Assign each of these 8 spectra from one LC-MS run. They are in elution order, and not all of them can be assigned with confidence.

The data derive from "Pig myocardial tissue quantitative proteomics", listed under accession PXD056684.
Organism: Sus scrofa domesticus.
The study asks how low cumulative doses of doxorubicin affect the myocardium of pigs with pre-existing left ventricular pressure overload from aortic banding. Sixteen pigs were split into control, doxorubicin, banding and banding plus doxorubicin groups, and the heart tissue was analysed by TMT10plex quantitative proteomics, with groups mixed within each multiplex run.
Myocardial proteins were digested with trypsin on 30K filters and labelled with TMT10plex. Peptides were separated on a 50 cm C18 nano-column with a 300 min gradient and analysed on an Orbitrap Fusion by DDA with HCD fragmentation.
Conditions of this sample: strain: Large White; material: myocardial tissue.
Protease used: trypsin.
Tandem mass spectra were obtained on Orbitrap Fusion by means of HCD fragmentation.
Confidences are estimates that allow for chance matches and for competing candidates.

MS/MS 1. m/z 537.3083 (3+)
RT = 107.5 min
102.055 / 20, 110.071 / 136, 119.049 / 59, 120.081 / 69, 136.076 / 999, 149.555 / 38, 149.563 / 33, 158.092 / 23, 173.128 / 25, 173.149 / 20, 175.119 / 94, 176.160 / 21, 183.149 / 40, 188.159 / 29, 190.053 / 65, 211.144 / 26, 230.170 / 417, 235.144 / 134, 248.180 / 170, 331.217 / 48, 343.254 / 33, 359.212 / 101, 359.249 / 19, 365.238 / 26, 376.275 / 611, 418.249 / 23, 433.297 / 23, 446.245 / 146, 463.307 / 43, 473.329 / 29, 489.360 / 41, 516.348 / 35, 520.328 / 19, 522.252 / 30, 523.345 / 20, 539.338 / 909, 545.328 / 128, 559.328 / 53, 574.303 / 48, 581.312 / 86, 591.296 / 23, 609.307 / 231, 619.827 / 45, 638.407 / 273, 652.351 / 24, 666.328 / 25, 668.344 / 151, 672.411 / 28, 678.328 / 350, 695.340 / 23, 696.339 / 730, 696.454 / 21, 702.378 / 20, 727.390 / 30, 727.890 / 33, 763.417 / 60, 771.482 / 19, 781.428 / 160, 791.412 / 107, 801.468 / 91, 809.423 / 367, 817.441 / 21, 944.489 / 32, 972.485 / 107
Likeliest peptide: [+229.1629]-TVEIVHIDIADR
Reliability: 0.40
Not ruled out: anything else - 0.60
Interpreted peaks: 230.170 cleaved tag | 110.071 Imm-H | 175.119 y(1) | 559.328 b(3) | 331.217 b(1) | 672.411 b(4) | 158.092 y(1)-NH3 | 102.055 Imm-E | 702.378 y(6) | 771.482 b(5)
Looks chimeric with: [+229.1629]-ESYSIYVYK[+229.1629]/3 at m/z 537.30, with 376.275 y(1) | 446.245 b(2) | 539.338 y(2) | 609.307 b(3) | 638.407 y(3) | 696.339 b(4) | 801.468 y(4) | 809.423 b(5) | 972.485 b(6)

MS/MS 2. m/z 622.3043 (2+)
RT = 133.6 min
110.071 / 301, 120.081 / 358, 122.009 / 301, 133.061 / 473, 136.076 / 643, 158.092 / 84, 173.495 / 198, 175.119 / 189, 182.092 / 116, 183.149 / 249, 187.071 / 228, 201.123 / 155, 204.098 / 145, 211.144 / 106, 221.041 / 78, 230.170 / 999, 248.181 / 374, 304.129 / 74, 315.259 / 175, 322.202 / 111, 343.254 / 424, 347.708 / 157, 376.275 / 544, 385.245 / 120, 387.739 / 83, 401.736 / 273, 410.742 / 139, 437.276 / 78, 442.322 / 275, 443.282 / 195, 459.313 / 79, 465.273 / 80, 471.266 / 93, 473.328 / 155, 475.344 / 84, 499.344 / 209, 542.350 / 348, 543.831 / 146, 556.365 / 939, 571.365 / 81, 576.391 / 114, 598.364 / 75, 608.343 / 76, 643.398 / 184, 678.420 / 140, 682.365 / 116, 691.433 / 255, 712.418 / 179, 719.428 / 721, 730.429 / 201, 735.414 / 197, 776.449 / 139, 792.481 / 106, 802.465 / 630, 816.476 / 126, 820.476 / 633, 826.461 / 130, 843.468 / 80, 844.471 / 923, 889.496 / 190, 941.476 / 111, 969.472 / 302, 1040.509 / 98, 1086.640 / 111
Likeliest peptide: no peptide assigned

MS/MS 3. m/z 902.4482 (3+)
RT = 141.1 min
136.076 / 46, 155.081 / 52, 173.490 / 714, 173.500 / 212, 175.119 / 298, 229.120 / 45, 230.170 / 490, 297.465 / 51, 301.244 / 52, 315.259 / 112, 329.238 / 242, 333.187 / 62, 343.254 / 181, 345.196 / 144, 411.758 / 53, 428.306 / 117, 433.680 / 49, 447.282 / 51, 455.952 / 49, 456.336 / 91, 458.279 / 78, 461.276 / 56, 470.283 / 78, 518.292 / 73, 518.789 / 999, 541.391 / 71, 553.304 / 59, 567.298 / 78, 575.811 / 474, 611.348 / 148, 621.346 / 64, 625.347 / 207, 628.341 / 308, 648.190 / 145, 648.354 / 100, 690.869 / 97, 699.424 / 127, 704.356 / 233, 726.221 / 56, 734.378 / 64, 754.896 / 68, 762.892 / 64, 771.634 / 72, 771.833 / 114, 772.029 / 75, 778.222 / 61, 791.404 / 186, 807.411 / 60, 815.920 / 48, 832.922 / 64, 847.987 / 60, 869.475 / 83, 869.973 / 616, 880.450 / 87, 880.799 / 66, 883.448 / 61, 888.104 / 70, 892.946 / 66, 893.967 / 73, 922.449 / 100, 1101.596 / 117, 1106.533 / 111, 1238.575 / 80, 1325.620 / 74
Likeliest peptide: unidentified
Several fragments fit a peptide of similar m/z: [+229.1629]-ILGADTSVDLEETGR/2 at m/z 902.98, with 175.119 y(1) | 333.187 y(3) | 456.336 b(2) | 699.424 b(5) | 704.356 y(6) | 1101.596 b(9) | 1106.533 y(10)

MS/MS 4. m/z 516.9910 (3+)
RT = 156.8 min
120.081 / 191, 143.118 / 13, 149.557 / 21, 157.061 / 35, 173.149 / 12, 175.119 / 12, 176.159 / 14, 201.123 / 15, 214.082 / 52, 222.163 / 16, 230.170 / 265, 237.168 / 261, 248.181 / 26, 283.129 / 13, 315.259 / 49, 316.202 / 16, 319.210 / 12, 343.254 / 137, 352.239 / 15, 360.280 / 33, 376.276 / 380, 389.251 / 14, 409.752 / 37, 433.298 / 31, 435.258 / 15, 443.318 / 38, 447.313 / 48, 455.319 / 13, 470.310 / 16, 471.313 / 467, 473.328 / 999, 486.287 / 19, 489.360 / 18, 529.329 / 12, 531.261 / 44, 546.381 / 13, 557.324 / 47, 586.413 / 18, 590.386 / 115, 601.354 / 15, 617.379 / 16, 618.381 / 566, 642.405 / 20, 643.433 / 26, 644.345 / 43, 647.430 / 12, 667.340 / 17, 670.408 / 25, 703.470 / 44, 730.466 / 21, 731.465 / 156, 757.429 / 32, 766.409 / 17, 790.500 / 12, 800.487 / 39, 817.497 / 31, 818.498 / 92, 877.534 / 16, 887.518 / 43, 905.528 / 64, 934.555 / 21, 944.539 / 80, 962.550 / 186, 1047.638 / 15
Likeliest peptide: [+229.1629]-IPPPPSSLPGK[+229.1629] as its M+1 isotope
Reliability: 0.85
Not ruled out: anything else - 0.15
Explained intensity: 27%
Bond coverage: 6 of 10
Order not shown by the fragments: L8-P9
Interpreted peaks: 376.276 y(1) | 230.170 cleaved tag | 731.465 b(5) | 343.254 b(1) | 818.498 b(6) | 905.528 b(7) | 315.259 a(1) | 703.470 a(5) | 887.518 b(7)-H2O | 800.487 b(6)-H2O | 817.497 y(6) | 433.298 y(2) | 643.433 y(4) | 730.466 y(5) | 877.534 a(7) | 790.500 a(6)

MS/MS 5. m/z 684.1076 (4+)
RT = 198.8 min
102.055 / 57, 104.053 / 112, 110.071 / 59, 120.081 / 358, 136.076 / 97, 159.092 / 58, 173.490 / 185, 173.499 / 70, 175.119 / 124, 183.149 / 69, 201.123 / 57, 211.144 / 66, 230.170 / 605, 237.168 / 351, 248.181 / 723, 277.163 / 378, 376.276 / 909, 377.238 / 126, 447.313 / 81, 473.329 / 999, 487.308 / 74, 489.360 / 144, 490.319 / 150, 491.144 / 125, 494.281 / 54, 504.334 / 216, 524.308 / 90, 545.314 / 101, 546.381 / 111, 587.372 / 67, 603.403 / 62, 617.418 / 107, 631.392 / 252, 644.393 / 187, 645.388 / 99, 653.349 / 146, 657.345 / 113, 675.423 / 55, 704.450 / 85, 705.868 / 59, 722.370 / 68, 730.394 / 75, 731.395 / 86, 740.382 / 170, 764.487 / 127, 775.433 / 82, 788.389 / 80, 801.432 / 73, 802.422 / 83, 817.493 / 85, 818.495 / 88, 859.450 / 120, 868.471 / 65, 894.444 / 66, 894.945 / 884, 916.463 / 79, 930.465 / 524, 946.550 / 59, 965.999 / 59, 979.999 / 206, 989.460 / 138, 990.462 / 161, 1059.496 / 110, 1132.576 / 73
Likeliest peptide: no peptide assigned
Several fragments fit a peptide of similar m/z: [+229.1629]-TYYMSGGLQSVPIVFR/3 at m/z 683.03, with 175.119 y(1) | 494.281 b(2) | 631.392 y(5) | 657.345 b(3) | 788.389 b(4) | 817.493 y(7) | 989.460 b(7)

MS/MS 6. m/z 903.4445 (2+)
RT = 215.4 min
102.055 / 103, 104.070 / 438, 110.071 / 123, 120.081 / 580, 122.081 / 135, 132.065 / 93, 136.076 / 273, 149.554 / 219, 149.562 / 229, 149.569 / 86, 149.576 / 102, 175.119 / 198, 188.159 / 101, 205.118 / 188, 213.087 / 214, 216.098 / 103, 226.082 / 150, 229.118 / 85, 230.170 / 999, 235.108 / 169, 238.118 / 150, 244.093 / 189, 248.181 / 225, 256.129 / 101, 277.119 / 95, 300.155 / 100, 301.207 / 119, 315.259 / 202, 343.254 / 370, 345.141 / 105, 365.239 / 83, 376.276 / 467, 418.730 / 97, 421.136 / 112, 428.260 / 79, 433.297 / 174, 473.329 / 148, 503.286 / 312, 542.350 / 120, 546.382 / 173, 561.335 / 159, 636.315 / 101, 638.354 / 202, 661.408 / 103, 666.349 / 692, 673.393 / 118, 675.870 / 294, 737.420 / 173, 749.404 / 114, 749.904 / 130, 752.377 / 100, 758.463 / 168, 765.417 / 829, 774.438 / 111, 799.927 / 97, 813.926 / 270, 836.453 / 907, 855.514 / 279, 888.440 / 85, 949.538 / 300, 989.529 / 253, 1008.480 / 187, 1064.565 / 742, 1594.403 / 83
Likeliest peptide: unassigned

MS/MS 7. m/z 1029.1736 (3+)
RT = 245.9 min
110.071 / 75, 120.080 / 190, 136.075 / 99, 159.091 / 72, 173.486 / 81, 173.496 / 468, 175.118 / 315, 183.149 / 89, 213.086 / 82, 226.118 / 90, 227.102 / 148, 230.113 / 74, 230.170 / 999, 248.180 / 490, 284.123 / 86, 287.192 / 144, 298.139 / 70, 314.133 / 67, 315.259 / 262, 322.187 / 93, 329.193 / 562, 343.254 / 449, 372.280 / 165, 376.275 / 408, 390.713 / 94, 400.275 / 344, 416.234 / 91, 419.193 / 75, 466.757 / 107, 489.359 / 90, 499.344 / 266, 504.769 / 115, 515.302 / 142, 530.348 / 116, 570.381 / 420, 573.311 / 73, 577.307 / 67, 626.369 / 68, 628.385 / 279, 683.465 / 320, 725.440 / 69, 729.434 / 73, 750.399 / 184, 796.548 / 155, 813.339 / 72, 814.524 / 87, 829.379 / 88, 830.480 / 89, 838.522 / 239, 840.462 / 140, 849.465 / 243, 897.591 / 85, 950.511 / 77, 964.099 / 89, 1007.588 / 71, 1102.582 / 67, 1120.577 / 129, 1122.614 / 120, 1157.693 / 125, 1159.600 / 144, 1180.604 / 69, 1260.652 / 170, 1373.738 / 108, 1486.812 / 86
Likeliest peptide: no confident match
Several fragments fit a peptide of similar m/z: [+229.1629]-GLVAIITGGASGLGLATAER/2 at m/z 1028.60, with 175.118 y(1) | 400.275 b(2) | 499.344 b(3) | 570.381 b(4) | 683.465 b(5) | 796.548 b(6) | 1102.582 y(12) | 1159.600 y(13) | 1260.652 y(14) | 1373.738 y(15)

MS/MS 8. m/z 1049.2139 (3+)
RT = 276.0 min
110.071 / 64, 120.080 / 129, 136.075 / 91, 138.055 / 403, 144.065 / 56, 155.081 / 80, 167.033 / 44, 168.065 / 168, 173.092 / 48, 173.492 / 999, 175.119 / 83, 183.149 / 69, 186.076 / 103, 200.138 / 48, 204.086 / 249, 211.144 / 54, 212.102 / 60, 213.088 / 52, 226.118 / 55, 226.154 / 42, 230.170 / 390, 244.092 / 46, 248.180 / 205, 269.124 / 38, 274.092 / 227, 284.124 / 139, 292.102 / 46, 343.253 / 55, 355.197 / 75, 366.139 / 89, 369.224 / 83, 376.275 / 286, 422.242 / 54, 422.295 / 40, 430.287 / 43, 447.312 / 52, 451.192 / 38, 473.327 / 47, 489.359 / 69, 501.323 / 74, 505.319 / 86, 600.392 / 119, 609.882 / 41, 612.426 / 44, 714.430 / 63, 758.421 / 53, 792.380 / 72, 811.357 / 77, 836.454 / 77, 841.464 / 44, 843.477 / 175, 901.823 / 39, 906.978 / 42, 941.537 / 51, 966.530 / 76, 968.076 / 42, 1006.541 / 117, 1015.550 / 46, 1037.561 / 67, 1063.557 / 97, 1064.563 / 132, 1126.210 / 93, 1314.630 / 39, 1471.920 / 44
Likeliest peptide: unassigned